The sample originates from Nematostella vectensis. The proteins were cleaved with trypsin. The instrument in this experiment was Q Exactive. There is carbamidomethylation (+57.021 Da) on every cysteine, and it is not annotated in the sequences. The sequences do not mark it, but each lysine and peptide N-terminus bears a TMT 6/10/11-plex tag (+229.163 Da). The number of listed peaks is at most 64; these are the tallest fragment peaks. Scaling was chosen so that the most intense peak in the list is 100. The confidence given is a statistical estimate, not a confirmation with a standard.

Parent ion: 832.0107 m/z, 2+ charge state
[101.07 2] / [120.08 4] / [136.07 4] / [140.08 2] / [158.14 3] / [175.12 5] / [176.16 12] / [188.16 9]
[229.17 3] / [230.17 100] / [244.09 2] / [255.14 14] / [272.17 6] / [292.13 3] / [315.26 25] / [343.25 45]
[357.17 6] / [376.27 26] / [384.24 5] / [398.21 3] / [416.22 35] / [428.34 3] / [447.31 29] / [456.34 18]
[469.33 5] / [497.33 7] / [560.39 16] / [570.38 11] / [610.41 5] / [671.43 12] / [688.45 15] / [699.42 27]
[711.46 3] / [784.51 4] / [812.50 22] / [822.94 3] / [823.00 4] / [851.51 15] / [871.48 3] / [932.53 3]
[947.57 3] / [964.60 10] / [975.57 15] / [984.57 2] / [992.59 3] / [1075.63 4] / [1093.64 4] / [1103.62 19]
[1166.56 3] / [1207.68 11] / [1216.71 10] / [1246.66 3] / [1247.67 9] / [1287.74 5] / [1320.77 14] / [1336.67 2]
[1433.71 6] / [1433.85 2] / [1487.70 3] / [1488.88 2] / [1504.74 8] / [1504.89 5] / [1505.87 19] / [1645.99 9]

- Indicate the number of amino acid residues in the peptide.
  10 residues in total.

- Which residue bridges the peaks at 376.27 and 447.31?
  Peak-to-peak difference 71.04; matches alanine (A), residue mass 71.04.

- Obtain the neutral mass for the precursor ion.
  Take the m/z, subtract 1.00728, multiply what remains by 2, and you get 1662.007 Da.

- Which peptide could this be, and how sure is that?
  IINELYQIAK (prob. 99%)

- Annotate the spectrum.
  101.07 = imm Q | 136.07 = imm Y | 230.17 = whole tag | 244.09 = internal-NE | 292.13 = internal-YQ | 315.26 = a1 | 343.25 = b1 | 357.17 = internal-INE | 376.27 = y1 | 428.34 = a2 | 447.31 = y2 | 456.34 = b2 | 560.39 = y3 | 570.38 = b3 | 671.43 = y4-NH3 | 688.45 = y4 | 699.42 = b4 | 784.51 = a5 | 812.50 = b5 | 823.00 = prec-H2O++ | 851.51 = y5 | 947.57 = y6-NH3 | 964.60 = y6 | 975.57 = b6 | 1075.63 = y7-H2O | 1093.64 = y7 | 1103.62 = b7 | 1207.68 = y8 | 1216.71 = b8 | 1287.74 = b9 | 1320.77 = y9

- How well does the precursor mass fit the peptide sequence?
  The theoretical value, m/z 832.0134, yields a relative error of -3.2 ppm.

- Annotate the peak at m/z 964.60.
  The ion y6 accounts for m/z 964.60: the last 6 residues (LYQIAK), charge 1+.

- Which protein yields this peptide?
  Uncharacterized protein (NEMVEDRAFT_v1g248321, A7T095), residues 86 to 95 (other genes whose proteins hold it: 1).